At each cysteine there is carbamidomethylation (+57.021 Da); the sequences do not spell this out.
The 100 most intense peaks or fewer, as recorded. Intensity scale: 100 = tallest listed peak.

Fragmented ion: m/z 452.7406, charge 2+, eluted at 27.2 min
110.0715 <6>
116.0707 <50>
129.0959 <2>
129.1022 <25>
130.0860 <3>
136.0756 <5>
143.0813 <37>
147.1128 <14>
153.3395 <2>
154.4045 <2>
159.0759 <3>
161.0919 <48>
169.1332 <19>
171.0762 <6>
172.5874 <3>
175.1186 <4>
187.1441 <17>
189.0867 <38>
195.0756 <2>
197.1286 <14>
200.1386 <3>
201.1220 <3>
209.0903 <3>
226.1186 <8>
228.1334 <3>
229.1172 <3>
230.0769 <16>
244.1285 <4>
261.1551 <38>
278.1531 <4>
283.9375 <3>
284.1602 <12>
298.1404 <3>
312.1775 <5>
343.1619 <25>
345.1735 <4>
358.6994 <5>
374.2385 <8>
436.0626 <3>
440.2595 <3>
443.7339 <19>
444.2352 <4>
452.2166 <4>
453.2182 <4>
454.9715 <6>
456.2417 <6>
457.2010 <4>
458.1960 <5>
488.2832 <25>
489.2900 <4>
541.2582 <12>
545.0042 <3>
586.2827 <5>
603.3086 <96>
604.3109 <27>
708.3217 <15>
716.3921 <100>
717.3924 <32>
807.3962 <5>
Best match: STIDNLNK (almost certain, 99%)
Chemical formula: C37H65N11O15
Calculated monoisotopic mass: 903.4662 Da
Precursor error: +0.5 ppm
Matched intensity: 69%
Backbone bonds with an ion: 6 of 7
From protein: Glutaminyl-peptide cyclotransferase (QPCT, Q16769)
Position in protein: 342-349
Organism: Homo sapiens
Neutral mass: 903.467 Da
Matched peaks:
147.1128: y1
261.1551: y2
374.2385: y3
488.2832: y4
603.3086: y5
716.3921: y6
358.6994: y6 2+
189.0867: b2
129.1022: y1-H2O
130.0860: y1-NH3
244.1285: y2-NH3
586.2827: y5-NH3
171.0762: b2-H2O
284.1602: b3-H2O
161.0919: a2
443.7339: parent-H2O 2+
200.1386: int(NL-CO)
201.1220: int(ID-CO)
228.1334: int(NL)
229.1172: int(ID)
230.0769: int(DN)
343.1619: int(IDN)
456.2417: int(IDNL)
457.2010: int(DNLN)
444.2352: parent-H2O 2+ 13C
489.2900: y4 13C
604.3109: y5 13C
717.3924: y6 13C

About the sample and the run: The sample was prepared from Homo sapiens. The fragmentation method was HCD.